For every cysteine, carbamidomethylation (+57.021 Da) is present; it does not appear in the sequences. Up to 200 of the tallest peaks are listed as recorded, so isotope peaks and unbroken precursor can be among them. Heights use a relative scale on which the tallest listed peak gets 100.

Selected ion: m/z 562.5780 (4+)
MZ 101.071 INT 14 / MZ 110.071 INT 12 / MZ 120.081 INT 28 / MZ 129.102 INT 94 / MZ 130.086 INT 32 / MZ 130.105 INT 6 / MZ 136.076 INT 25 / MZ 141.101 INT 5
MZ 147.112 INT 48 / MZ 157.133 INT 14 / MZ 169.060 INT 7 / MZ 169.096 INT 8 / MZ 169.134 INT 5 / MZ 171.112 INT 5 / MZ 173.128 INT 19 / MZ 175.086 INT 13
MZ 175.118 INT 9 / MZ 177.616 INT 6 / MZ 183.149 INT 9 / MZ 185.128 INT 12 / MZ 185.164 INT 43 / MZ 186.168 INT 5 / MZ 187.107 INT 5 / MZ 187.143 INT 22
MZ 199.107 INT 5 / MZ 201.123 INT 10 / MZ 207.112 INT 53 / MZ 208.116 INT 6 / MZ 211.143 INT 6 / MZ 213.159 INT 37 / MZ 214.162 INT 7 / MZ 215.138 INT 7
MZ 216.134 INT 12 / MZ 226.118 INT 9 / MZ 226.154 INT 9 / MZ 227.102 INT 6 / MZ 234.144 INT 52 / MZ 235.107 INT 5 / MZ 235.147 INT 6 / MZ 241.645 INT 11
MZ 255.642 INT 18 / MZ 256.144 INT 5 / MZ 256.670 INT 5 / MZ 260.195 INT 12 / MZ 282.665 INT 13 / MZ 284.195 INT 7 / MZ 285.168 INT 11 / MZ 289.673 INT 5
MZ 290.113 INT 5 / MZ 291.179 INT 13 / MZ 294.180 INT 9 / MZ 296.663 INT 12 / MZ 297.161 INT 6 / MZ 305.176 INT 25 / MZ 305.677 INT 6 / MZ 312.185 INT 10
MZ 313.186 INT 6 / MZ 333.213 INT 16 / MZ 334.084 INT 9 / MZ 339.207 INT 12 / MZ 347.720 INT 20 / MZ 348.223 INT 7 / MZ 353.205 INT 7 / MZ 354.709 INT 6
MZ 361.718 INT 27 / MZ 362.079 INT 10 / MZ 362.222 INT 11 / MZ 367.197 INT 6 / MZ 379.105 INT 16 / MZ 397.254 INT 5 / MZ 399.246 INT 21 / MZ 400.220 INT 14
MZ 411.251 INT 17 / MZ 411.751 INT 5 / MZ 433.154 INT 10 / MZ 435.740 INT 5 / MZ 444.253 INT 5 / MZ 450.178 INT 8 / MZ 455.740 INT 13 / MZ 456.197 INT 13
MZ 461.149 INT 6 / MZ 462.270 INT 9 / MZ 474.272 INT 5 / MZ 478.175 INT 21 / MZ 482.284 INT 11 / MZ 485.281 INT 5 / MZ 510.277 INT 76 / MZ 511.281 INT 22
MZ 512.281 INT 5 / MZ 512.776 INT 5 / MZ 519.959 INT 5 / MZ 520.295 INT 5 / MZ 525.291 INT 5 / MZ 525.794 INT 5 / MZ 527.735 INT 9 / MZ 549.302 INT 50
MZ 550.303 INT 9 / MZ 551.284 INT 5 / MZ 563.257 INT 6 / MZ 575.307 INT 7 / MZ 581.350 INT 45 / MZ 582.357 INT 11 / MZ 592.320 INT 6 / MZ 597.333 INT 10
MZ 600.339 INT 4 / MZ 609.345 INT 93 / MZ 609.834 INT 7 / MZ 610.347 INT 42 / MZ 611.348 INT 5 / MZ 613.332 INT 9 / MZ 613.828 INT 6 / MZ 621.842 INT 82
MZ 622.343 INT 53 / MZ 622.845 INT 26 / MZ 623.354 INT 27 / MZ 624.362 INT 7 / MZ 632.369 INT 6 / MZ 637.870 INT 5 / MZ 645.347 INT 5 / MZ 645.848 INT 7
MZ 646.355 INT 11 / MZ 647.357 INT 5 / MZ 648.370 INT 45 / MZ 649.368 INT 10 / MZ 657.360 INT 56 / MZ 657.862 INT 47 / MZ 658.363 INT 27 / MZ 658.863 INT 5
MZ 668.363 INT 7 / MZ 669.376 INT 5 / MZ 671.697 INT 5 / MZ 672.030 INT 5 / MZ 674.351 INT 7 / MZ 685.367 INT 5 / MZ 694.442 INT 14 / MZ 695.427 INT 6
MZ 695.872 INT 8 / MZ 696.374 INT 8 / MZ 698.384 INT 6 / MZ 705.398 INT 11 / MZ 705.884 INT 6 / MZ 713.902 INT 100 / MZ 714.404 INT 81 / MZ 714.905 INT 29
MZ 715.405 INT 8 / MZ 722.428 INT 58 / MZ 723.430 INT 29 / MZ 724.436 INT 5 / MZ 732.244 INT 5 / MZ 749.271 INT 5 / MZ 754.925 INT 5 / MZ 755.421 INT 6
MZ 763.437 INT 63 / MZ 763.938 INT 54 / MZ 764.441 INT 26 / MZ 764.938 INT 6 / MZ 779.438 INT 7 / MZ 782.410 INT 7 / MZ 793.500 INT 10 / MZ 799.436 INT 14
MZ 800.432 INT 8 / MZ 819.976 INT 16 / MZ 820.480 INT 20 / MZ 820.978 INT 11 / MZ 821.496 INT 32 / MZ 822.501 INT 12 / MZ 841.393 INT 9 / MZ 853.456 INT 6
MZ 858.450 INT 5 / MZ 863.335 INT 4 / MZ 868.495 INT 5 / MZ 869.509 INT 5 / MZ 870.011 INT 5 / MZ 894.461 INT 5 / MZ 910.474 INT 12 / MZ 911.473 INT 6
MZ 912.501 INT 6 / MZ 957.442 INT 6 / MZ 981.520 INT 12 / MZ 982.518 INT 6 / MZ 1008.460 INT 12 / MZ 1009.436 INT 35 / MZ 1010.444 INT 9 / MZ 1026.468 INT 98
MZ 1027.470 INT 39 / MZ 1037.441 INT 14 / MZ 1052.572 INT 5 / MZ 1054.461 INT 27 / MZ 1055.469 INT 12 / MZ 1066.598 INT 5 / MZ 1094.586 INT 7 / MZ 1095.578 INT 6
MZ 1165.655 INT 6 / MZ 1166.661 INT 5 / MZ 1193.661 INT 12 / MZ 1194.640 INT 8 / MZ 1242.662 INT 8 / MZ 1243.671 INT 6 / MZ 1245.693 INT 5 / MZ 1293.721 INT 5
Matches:
- GRAPQVLVLAPTRELANQVSK | 99%
PTMs: none
Formula: C98H171N31O29
Calculated monoisotopic mass: 2246.2859 Da
Explained intensity: 58%
From protein: Nucleolar RNA helicase 2 (DDX21, Q9NR30)
Observed mass: 2246.283 Da
Peak labels: imm Q (101.07); y1-18 (129.10); y1-17 (130.09); y1-18 isotope (130.11); AP-28 internal (141.10); y1 (147.11); LA-28 internal (157.13); AP internal (169.10); PT-28 internal (171.11); LA internal (185.13); VL-28 internal (185.16); VL-28 internal isotope (186.17); VS internal (187.11); PT internal (199.11); VL internal (213.16); VL internal isotope (214.16); y2-18 (216.13); PQ internal (226.12); y2 (234.14); y2 isotope (235.15); b5^2 (255.64); b5^2 isotope (256.14); VLA internal (284.20); b3 (285.17); b6-17^2 (296.66); b6-17^2 isotope (297.16); b6^2 (305.18); b6^2 isotope (305.68); y3 (333.21); b7-17^2 (353.21); b7^2 (361.72); b7^2 isotope (362.22); b8^2 (411.25); b8^2 isotope (411.75); y8-18^2 (435.74); a5 (482.28); b5 (510.28); b5 isotope (511.28); b5 2nd isotope (512.28); y5 (575.31); a6 (581.35); a6 isotope (582.36); b6-17 (592.32); PTREL internal (597.33); b6 (609.35); b6 isotope (610.35); b6 2nd isotope (611.35); y11-17^2 (613.33); y11-17^2 isotope (613.83); y11^2 (621.84); y11^2 isotope (622.34); y11^2 2nd isotope (622.85); y6 (646.36); y6 isotope (647.36); y12^2 (657.36); y12^2 isotope (657.86); y12^2 2nd isotope (658.36); y12^2 3rd isotope (658.86); b7-17 (705.40); y13^2 (713.90); y13^2 isotope (714.40); y13^2 2nd isotope (714.91); y13^2 3rd isotope (715.41); b7 (722.43); b7 isotope (723.43); b7 2nd isotope (724.44); y14-17^2 (754.93); y14-17^2 isotope (755.42); y14^2 (763.44); y14^2 isotope (763.94); y14^2 2nd isotope (764.44); y14^2 3rd isotope (764.94); a8 (793.50); y15^2 (819.98); y15^2 isotope (820.48); y15^2 2nd isotope (820.98); b8 (821.50); b8 isotope (822.50); y16^2 (869.51); y16^2 isotope (870.01)

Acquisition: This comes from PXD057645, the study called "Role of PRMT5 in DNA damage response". Sampled organism(s): Homo sapiens. Digested with trypsin. MS instrument: Orbitrap Exploris 240 | fragmentation: HCD.